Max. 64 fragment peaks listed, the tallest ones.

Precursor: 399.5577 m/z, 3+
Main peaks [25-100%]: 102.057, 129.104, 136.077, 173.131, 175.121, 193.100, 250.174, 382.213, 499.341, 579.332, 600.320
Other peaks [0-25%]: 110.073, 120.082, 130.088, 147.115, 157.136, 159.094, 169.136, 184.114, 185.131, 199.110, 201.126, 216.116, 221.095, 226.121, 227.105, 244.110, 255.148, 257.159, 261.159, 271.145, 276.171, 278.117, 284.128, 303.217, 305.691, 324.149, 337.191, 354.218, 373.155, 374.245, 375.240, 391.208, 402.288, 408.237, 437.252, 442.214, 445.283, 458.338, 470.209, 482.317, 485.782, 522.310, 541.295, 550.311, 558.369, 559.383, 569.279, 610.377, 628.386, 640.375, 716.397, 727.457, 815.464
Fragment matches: 102.057 = imm(E) | 159.094 = imm(W) | 175.121 = y(1) | 199.110 = a(2) | 227.105 = b(2) | 250.174 = y(4)^2+ | 284.128 = b(3) | 303.217 = y(2) | 305.691 = y(5)-H2O^2+ | 373.155 = internal-EGW | 402.288 = y(3) | 442.214 = a(4) | 470.209 = b(4) | 482.317 = y(4)-NH3 | 485.782 = y(8)^2+ | 499.341 = y(4) | 541.295 = y(9)-H2O^2+ | 550.311 = y(9)^2+ | 569.279 = b(5) | 610.377 = y(5)-H2O | 628.386 = y(5) | 727.457 = y(6)
Top hit: PEGWVEPVKR
Assignment confidence: very high, 99%
Mods: none
Chemical formula: C55H85N15O15
Theoretical neutral mass: 1195.6350 Da
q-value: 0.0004
Measured neutral mass: 1195.651 Da
Peptide ends: one end was not made by the enzyme
Residues the ladder does not order: none

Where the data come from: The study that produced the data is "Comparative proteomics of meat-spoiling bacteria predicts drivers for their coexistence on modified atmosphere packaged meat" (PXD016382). Conditions of this sample: material: bacterial cells; medium: meat simulation medium; time: exponential growth phase. Digestion enzyme: trypsin. The mass spectrometer used was Q Exactive HF-X, with HCD as the fragmentation method.